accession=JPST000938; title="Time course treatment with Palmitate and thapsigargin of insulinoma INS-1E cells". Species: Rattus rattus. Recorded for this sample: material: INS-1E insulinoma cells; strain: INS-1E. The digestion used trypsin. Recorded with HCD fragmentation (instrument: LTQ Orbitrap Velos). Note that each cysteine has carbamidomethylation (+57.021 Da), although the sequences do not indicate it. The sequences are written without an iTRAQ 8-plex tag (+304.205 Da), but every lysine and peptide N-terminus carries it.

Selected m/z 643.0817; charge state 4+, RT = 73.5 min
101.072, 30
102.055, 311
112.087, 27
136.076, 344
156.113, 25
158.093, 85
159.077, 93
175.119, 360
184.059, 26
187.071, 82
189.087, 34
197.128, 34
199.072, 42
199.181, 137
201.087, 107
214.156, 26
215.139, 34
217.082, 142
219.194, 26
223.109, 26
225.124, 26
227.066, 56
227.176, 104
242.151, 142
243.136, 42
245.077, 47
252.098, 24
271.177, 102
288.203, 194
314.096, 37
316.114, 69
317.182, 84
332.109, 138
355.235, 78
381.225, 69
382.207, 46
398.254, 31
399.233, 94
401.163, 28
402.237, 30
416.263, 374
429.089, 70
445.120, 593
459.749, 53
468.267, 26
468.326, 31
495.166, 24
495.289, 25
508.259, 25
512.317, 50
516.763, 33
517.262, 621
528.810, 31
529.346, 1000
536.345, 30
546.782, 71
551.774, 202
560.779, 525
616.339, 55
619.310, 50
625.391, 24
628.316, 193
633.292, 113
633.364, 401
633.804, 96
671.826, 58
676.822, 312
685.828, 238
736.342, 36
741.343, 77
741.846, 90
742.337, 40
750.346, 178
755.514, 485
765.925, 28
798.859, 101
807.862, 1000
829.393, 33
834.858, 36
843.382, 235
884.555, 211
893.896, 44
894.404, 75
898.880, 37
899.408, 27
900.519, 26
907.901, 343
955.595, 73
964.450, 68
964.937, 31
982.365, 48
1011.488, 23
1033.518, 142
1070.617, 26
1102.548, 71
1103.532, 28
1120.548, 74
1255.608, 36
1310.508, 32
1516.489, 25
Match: GRDPTSDSYSEDAELLLQIR [0.99]
Modifications: only the fixed ones | Formula: C102[13C]7H177N30[15N]O40 | Mass error: +0.1 ppm | Cleavages seen: 14 of 19 | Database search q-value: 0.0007 | Protein: SUMO-activating enzyme subunit 1 (Sae1, Q6AXQ0) | Position in protein: 257-276 | Observed mass: 2568.298 Da
Fragment matches: b12++ 807.862; y4 529.346; b7++ 517.262; b8++ 560.779; y6 755.514; b3 633.364; y3 416.263; y1 175.119; imm(Y) 136.076; b14++ 907.901; b10-H2O++ 676.822; imm(E) 102.055; b10++ 685.828; b13++ 843.382; y7 884.555; b8-H2O++ 551.774; y2 288.203; b11++ 750.346; internal LQ 242.151; b7 1033.518; internal SE 217.082; internal SED 332.109; internal LL-CO 199.181; internal AE 201.087; internal LL 227.176; y2-NH3 271.177; b12-H2O++ 798.859; b9-NH3++ 633.804; y3-NH3 399.233; internal DA-CO 159.077; b11-NH3++ 741.846; y1-NH3 158.093; b3++ 317.182; internal DA 187.071; internal LLQ 355.235; b11-H2O++ 741.343; b8 1120.548; y8 955.595; b8-H2O 1102.548; internal EDA 316.114; b15++ 964.450; internal ED-H2O 227.066; b3-NH3 616.339; b6++ 459.749; y4-NH3 512.317; internal ED 245.077; internal EL 243.136; internal SE-H2O 199.072; b11-NH3++ 13C 742.337; internal SED-H2O 314.096; b13-NH3++ 834.858; internal TS 189.087; internal EL-CO 215.139; y3-H2O 398.254; b15++ 13C 964.937; imm(Q) 101.072; internal DPTS 401.163; b8-NH3 1103.532; imm(R-NH3) 112.087; y9 1070.617; internal LQ-CO 214.156; internal EL-H2O 225.124; b7-H2O++ 508.259; internal YSED 495.166